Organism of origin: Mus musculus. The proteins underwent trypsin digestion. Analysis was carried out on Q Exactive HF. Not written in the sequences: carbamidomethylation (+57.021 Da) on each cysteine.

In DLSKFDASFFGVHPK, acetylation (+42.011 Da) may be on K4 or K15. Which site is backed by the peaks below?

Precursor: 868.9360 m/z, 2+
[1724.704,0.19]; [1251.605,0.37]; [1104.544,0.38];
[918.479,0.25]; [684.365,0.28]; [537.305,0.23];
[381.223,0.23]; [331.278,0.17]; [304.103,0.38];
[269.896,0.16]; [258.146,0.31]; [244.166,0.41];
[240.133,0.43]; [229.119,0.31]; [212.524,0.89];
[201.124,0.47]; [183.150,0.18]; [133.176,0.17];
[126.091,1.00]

The site turns out to be K4: DLSK[Acetyl]FDASFFGVHPK. Ion evidence (y2 at 244.166, y10 at 1104.544 and y11 at 1251.605) fits K4, not K15.

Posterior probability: 99%
Explained peaks: 126.091 imm(K(ac)-NH3); 201.124 a2; 229.119 b2; 244.166 y2; 381.223 y3; 537.305 y5; 918.479 y8; 1104.544 y10; 1251.605 y11